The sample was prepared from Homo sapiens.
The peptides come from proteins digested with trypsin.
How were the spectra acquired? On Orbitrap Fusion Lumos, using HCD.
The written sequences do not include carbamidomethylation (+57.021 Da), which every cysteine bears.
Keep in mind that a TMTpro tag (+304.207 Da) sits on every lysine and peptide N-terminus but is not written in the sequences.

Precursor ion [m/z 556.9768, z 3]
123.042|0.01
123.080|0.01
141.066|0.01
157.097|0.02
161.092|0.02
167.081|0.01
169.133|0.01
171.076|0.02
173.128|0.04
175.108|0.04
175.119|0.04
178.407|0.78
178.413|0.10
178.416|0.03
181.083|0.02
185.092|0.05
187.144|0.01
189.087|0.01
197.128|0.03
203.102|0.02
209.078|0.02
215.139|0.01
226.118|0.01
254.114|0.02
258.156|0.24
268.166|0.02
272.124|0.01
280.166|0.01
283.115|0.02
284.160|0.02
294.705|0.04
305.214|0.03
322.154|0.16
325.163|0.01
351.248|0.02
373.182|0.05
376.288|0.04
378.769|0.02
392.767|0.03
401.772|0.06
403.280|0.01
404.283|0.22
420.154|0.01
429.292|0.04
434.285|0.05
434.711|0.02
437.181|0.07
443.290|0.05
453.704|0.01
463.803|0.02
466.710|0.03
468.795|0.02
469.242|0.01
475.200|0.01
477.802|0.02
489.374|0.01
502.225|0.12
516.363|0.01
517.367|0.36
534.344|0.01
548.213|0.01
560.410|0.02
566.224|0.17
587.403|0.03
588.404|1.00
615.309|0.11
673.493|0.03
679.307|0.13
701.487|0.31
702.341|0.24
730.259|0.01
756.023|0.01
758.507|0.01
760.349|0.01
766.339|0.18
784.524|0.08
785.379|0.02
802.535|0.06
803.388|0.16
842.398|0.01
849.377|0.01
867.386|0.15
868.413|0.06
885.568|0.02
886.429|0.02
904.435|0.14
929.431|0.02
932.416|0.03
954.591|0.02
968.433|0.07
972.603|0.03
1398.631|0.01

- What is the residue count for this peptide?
  Peptide length = 12 residues.

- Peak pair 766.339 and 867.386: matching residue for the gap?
  A gap of 101.047 fits threonine (T), residue mass 101.048.

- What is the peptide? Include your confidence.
  VLALTTSLEDM(ox)R (very high)

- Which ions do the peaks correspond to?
  * 161.092 = int TS-CO
* 171.076 = int TS-H2O
* 175.108 = int TT-CO
* 175.119 = y1+
* 185.092 = int TT-H2O
* 187.144 = int LT-CO
* 189.087 = int TS
* 197.128 = int LT-H2O
* 203.102 = int TT
* 215.139 = int LT
* 258.156 = y2-CH4SO+
* 305.214 = intact tag
* 322.154 = y2+
* 373.182 = y3-CH4SO+
* 376.288 = a1+
* 404.283 = b1+
* 420.154 = y3-NH3+
* 437.181 = y3+
* 489.374 = a2+
* 502.225 = y4-CH4SO+
* 517.367 = b2+
* 548.213 = y4-H2O+
* 560.410 = a3+
* 566.224 = y4+
* 588.404 = b3+
* 615.309 = y5-CH4SO+
* 673.493 = a4+
* 679.307 = y5+
* 701.487 = b4+
* 702.341 = y6-CH4SO+
* 766.339 = y6+
* 784.524 = b5-H2O+
* 802.535 = b5+
* 803.388 = y7-CH4SO+
* 849.377 = y7-H2O+
* 867.386 = y7+
* 885.568 = b6-H2O+
* 904.435 = y8-CH4SO+
* 968.433 = y8+
* 972.603 = b7-H2O+

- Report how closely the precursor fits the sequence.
  Calc. m/z 556.9769, error -0.2 ppm.

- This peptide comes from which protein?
  C-1-tetrahydrofolate synthase, cytoplasmic (MTHFD1, P11586), residues 572 to 583.

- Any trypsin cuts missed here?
  There are none.